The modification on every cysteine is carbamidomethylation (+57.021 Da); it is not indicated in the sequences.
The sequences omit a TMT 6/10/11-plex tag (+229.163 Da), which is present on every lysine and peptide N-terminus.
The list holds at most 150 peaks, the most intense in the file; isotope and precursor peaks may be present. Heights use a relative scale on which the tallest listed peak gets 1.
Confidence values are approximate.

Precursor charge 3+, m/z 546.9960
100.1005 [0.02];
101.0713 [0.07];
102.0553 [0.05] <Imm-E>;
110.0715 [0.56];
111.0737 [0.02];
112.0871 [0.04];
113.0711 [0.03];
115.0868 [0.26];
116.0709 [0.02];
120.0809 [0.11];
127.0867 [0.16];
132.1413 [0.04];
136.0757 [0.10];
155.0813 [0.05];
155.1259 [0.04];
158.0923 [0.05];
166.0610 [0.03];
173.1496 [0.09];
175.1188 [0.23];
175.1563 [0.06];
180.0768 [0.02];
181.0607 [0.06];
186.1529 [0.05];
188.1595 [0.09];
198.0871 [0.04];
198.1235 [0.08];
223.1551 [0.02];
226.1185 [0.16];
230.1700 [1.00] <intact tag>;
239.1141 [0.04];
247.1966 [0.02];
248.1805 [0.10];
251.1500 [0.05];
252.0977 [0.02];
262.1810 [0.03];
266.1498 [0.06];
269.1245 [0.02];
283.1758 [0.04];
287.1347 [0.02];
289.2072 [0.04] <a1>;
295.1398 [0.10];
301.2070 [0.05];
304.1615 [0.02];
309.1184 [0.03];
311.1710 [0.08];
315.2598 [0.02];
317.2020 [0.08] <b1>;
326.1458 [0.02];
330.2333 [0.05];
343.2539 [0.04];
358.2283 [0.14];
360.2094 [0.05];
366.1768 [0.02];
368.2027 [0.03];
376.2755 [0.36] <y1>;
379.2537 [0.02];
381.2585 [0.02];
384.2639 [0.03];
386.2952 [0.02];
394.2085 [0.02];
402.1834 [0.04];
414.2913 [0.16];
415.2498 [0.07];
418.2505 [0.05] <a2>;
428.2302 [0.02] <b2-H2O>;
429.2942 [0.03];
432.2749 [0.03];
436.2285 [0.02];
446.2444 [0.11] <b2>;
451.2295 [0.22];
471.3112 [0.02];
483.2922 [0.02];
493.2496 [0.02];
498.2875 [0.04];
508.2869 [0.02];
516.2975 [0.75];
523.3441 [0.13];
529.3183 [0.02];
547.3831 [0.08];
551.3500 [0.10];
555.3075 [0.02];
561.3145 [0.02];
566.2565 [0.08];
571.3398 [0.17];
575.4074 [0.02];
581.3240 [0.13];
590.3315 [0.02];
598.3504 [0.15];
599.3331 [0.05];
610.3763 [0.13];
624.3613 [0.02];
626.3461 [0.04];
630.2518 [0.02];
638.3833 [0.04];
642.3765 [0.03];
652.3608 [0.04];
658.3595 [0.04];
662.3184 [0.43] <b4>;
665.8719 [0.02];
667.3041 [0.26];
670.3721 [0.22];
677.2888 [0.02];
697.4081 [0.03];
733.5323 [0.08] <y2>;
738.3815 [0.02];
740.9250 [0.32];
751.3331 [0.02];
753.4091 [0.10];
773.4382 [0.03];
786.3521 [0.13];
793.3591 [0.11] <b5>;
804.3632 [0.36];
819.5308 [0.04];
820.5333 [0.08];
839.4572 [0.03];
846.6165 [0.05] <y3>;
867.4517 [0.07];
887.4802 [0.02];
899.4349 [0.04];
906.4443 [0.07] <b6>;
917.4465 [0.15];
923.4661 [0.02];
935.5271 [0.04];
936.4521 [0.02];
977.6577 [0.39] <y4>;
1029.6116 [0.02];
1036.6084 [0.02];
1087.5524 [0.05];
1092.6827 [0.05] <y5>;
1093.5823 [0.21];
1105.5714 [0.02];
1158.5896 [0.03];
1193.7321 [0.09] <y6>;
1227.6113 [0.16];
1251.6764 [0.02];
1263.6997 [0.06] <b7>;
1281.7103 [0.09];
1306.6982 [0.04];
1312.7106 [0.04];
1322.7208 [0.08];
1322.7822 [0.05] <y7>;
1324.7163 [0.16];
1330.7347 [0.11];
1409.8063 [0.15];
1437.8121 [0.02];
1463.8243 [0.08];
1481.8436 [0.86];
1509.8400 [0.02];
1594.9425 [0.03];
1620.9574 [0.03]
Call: SETDMLKK
Certainty: 0.99
Next best: n/a
PTMs: only the fixed ones | Calculated monoisotopic mass: 1637.9631 Da | Precursor error: +1.9 ppm | Matched intensity: 22% | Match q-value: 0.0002 | Residues whose order the peaks leave open: none

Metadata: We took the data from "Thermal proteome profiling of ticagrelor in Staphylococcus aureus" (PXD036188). Sample species: Staphylococcus aureus. Conditions of this sample: tmt mix: ticagrelor doses and temperatures (2D thermal proteome profiling). Digest: trypsin. The instrument used was Q Exactive.